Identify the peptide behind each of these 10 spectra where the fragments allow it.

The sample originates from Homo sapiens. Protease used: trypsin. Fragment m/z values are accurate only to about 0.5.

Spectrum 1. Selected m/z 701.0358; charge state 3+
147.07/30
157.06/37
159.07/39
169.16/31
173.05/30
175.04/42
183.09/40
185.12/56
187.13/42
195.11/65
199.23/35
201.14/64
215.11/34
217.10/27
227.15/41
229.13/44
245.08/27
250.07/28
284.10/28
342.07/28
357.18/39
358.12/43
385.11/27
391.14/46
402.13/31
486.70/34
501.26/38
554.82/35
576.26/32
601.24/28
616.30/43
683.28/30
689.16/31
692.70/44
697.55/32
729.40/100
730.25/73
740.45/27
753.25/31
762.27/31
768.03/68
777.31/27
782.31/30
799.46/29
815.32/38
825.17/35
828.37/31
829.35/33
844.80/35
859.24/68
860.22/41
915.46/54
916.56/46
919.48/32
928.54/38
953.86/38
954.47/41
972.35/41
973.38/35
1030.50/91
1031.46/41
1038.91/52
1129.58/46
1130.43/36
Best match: none found

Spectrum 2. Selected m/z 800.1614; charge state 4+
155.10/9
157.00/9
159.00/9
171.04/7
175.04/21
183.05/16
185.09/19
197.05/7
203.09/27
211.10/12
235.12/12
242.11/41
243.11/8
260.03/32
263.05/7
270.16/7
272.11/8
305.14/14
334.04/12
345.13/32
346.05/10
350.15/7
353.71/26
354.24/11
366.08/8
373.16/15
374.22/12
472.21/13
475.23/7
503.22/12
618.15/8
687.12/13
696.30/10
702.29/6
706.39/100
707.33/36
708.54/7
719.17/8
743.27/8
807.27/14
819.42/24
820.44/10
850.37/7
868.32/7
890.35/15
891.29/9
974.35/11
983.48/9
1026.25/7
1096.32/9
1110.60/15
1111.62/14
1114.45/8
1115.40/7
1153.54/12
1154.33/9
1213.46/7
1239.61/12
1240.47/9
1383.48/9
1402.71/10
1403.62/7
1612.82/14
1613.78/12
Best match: unidentified

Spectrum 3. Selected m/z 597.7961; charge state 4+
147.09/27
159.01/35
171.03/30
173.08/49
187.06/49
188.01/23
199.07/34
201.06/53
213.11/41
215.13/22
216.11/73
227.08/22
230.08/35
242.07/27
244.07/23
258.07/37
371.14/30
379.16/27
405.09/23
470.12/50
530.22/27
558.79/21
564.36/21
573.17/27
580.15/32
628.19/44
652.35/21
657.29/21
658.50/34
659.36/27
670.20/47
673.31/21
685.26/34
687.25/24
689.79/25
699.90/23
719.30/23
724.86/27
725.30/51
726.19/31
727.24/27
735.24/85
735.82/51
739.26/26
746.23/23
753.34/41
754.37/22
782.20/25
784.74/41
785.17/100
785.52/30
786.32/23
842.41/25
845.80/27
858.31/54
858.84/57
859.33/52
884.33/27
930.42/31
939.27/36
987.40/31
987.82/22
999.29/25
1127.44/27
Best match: TNAENE[Methyl]FVTIKKDVDGAYMTK (0.65); TNAE[Methyl]NEFVTIKKDVDGAYMTK (0.25)
The fragments leave the site open.
Explained peaks, taking the likeliest candidate: 147.09 y1 | 216.11 b2 | 379.16 y3 | 530.22 b5 | 564.36 y10++ | 628.19 y11++ | 652.35 y6-H2O or y17-H2O+++ | 658.50 y17+++ | 670.20 y6 | 673.31 b6 | 685.26 y12++ | 725.30 y19+++ | 735.24 y13++ | 753.34 b13++ | 784.74 y14++ | 785.17 y7 | 858.84 y15++ | 884.33 y8 | 930.42 y16++ | 987.40 y17++ | 999.29 y9 | 1127.44 y10

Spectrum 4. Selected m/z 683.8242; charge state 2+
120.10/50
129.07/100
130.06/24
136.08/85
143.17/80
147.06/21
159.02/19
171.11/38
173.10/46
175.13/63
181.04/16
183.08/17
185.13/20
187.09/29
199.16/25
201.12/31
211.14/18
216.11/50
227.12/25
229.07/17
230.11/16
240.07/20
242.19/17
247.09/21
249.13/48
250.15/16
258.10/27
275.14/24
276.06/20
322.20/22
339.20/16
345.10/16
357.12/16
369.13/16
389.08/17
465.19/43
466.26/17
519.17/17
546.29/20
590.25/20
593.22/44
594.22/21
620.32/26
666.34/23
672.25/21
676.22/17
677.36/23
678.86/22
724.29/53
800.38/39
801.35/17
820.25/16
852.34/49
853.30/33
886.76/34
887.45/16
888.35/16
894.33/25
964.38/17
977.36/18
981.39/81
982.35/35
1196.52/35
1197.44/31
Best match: GISQEQMQE[Methyl]FR (0.90)
Explained peaks: 120.10 imm(F) | 143.17 a2 | 171.11 b2 | 175.13 y1 | 240.07 b3-H2O | 258.10 b3 | 322.20 y2 | 369.13 b4-NH3 | 465.19 y3 | 466.26 y3 isotope | 593.22 y4 | 594.22 y4 isotope | 724.29 y5 | 852.34 y6 | 853.30 y6 isotope | 964.38 y7-NH3 | 981.39 y7 | 982.35 y7 isotope | 1196.52 y9 | 1197.44 y9 isotope

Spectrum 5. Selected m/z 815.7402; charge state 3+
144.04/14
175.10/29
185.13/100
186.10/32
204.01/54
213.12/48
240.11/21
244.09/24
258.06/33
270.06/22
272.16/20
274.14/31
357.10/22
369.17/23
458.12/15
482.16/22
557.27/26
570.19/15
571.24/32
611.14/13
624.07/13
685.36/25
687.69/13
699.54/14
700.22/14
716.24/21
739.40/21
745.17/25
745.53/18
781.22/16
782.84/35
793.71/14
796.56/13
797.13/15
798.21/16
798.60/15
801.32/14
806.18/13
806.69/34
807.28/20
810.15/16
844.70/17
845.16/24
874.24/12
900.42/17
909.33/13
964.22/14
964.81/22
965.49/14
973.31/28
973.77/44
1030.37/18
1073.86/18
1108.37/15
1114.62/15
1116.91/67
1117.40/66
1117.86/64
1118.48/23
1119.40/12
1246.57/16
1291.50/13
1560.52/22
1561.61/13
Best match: VLSSIEQKSNEE[Methyl]GSEEKGPEVR (0.25); VLSSIEQKSNE[Methyl]EGSEEKGPEVR (0.20); VLSSIEQKSNEEGSE[Methyl]EKGPEVR (0.15); VLSSIEQKSNEEGSEEKGPE[Methyl]VR (0.10)
The fragments leave the site open.
Explained peaks, taking the likeliest candidate: 175.10 y1 | 185.13 a2 | 213.12 b2 | 272.16 a3 | 274.14 y2 | 369.17 b4-H2O | 482.16 y4-H2O or b5-H2O | 557.27 y5 | 685.36 y6 | 699.54 b13-H2O++ | 716.24 y19+++ | 739.40 b7-H2O | 745.17 y20+++ | 781.22 y14++ | 782.84 y21+++ | 845.16 y15++ | 909.33 y16++ | 973.31 y17++ or b18++ | 1030.37 y9 or y18++ | 1073.86 y19++ | 1116.91 y20++

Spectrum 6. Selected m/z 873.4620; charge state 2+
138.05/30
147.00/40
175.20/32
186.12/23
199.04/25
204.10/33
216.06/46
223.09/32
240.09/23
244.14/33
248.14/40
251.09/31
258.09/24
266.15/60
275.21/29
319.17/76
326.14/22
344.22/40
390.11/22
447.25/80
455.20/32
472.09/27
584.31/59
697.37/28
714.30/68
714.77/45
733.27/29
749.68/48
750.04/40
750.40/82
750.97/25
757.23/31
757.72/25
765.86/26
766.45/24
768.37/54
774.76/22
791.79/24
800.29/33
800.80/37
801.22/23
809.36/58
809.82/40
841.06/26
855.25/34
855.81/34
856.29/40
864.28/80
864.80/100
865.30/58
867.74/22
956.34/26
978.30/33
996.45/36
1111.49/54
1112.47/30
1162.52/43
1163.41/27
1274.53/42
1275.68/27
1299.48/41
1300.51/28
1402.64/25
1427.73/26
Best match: KSQQYDLN[Deamidated]ALHKATK (0.95)
Explained peaks: 147.00 y1 | 199.04 b2-NH3 | 216.06 b2 | 248.14 y2 | 319.17 y3 | 326.14 b3-H2O | 344.22 b3 | 447.25 y4 | 455.20 b4-NH3 | 472.09 b4 | 584.31 y5 | 697.37 y6 | 714.30 b12++ | 733.27 b6-NH3 | 765.86 y13++ | 768.37 y7 | 809.36 y14++ | 864.28 precursor-H2O++ | 978.30 b8 | 996.45 y9 | 1111.49 y10 | 1112.47 y10 isotope | 1162.52 b10 | 1163.41 b10 isotope | 1274.53 y11 | 1275.68 y11 isotope | 1299.48 b11 | 1300.51 b11 isotope | 1402.64 y12 | 1427.73 b12

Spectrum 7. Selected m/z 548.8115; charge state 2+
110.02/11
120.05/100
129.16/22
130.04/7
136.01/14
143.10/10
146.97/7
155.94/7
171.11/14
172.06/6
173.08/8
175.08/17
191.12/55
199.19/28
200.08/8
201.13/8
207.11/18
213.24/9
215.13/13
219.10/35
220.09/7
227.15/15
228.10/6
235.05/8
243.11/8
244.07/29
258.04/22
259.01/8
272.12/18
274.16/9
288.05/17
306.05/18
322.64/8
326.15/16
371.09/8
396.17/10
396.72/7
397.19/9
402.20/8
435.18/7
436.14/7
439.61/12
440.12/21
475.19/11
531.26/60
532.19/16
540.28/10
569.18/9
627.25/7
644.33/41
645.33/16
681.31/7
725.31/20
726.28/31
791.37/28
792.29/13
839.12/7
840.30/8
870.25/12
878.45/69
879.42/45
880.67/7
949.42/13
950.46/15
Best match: no confident match

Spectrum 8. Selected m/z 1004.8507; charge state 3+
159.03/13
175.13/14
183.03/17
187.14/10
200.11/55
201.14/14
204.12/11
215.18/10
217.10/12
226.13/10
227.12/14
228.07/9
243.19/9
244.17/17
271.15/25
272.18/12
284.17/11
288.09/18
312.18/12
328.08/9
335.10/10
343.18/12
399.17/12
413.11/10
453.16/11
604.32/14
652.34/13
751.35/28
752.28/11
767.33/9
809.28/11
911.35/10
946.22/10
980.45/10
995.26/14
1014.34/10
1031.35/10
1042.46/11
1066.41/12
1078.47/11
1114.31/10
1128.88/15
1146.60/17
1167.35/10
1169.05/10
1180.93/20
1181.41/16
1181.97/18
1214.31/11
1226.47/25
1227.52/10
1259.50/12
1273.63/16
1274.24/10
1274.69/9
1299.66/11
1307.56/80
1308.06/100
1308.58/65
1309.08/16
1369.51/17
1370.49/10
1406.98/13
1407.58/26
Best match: AQAQPGVPLRELGQVVE[Methyl]C[Carbamidomethyl]SLDFGLVC[Carbamidomethyl]R (0.15); AQAQPGVPLRE[Methyl]LGQVVEC[Carbamidomethyl]SLDFGLVC[Carbamidomethyl]R (0.15); AQAQPGVPLR[Methyl]ELGQVVEC[Carbamidomethyl]SLDFGLVC[Carbamidomethyl]R (0.10)
The fragments leave the site open.
Explained peaks, taking the likeliest candidate: 175.13 y1 | 183.03 b2-NH3 | 200.11 b2 | 243.19 a3 | 271.15 b3 | 335.10 y2 | 399.17 b4 | 604.32 y5 | 652.34 b7 | 751.35 y6 | 752.28 y6 isotope | 1066.41 y9 | 1181.41 y20++ | 1226.47 y10 | 1227.52 y10 isotope | 1308.06 y23++ | 1369.51 y11 | 1370.49 y11 isotope

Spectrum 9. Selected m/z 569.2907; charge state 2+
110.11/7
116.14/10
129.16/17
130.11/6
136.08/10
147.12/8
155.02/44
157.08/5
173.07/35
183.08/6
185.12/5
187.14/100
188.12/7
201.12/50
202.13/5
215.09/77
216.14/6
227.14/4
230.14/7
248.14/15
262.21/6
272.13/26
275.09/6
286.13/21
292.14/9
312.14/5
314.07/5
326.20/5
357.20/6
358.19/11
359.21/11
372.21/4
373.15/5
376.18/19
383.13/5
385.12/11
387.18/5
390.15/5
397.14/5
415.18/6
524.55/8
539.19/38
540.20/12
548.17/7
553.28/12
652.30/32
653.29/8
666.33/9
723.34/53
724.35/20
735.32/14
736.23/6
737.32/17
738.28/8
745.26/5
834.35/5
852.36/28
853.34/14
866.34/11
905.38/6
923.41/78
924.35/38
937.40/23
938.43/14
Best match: AE[Methyl]AEALYQTK (0.85)
Explained peaks: 136.08 imm(Y) | 147.12 y1 | 187.14 a2 | 215.09 b2 | 230.14 y2-H2O | 248.14 y2 | 286.13 b3 | 358.19 y3-H2O | 376.18 y3 | 387.18 a4 | 397.14 b4-H2O | 415.18 b4 | 539.19 y4 | 540.20 y4 isotope | 652.30 y5 | 653.29 y5 isotope | 723.34 y6 | 724.35 y6 isotope | 834.35 y7-H2O | 852.36 y7 | 853.34 y7 isotope | 905.38 y8-H2O | 923.41 y8 | 924.35 y8 isotope

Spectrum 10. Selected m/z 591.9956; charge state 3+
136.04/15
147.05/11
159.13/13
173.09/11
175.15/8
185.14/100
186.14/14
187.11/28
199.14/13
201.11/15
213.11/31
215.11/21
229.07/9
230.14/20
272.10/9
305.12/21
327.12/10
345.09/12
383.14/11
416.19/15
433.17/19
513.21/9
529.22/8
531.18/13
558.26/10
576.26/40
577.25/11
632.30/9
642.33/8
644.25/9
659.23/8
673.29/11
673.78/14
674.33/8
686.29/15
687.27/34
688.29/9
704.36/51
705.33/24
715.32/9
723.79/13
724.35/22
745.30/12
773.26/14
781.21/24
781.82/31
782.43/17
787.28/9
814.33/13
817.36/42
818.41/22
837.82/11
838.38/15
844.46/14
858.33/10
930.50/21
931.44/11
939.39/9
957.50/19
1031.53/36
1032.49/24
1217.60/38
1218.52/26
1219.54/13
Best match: VLDTKWTLLQE[Methyl]QGTK (0.90)
Explained peaks: 147.05 y1 | 159.13 imm(W) | 185.14 a2 | 213.11 b2 | 230.14 y2-H2O | 305.12 y3 | 416.19 y4-NH3 | 433.17 y4 | 529.22 a5 | 558.26 y5-H2O | 576.26 y5 | 577.25 y5 isotope | 673.29 y11++ | 686.29 y6-H2O | 687.27 y6-NH3 | 688.29 y6-NH3 isotope | 704.36 y6 | 705.33 y6 isotope | 724.35 y12++ | 781.82 y13++ | 814.33 b14++ | 817.36 y7 | 818.41 y7 isotope | 838.38 y14++ | 844.46 b7 | 930.50 y8 | 931.44 y8 isotope | 957.50 b8 | 1031.53 y9 | 1032.49 y9 isotope | 1217.60 y10 | 1218.52 y10 isotope